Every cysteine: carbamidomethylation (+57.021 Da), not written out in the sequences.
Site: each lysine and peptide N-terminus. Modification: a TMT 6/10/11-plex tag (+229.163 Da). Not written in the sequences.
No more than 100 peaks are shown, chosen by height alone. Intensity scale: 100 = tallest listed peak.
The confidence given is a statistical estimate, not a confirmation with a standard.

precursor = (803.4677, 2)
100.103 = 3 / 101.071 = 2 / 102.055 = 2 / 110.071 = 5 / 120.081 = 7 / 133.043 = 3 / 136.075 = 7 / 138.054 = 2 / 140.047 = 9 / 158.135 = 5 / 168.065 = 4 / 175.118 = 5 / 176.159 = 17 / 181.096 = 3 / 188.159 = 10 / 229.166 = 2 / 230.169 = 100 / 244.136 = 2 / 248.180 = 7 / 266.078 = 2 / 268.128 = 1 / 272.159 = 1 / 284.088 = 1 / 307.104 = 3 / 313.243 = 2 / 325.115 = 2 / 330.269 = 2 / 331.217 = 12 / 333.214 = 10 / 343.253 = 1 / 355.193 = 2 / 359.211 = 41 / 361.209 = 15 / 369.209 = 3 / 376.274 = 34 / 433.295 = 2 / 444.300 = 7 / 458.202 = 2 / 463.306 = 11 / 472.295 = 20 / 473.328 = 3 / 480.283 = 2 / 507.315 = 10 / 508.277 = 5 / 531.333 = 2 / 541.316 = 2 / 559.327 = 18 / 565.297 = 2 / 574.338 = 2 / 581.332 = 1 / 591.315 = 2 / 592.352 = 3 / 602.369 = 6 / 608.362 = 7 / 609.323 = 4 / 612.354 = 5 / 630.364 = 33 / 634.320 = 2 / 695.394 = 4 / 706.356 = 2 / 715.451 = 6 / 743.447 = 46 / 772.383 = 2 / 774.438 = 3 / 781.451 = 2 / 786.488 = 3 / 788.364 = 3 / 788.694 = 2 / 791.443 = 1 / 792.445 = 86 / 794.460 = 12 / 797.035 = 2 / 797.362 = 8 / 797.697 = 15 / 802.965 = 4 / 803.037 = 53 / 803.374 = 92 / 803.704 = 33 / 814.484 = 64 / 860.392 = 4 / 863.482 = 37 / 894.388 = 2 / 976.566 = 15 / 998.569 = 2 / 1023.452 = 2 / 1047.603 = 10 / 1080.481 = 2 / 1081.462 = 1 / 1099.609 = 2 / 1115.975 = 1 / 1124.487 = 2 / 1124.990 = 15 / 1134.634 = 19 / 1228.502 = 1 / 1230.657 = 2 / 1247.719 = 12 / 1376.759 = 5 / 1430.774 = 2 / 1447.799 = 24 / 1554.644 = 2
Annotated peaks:
230.17  cleaved tag
792.45  y_5
814.48  b_6
743.45  b_5
359.21  b_1
863.48  y_6
376.27  y_1
630.36  b_4
472.30  b_2
1134.63  y_9
559.33  b_3
976.57  y_7
331.22  a_1
1247.72  y_10
794.46  precursor-H2O 2+
1047.60  y_8
507.32  y_2
444.30  a_2
608.36  y_3
602.37  a_4
715.45  a_5
612.35  b_4-H2O
695.39  y_4
774.44  y_5-H2O
369.21  int LAPS
786.49  a_6
531.33  a_3
998.57  b_8
102.06  immonium E
541.32  b_3-H2O
1099.61  b_9
1230.66  b_10
272.16  int ISA
Putative peptide: EISALAPSTMK - secure
Modifications: only the fixed ones
Formula: C65[13C]8H126N14[15N]2O21S
Error: -0.3 ppm
Share of listed intensity explained: 57%
Bonds covered: 10 of 10
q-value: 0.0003
From protein: Actin (NEMVEDRAFT_v1g210933, A7SEA7)
Taxon: Nematostella vectensis
Residues whose order the peaks leave open: none

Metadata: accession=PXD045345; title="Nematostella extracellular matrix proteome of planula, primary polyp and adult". The sample was obtained from Nematostella vectensis. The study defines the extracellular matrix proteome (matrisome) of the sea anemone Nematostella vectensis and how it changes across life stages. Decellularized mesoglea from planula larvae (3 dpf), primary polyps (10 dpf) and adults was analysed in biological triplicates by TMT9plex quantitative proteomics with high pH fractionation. The sample: material: decellularized mesoglea (extracellular matrix). Peptides were produced with trypsin as the protease. The peptides were measured on Q Exactive.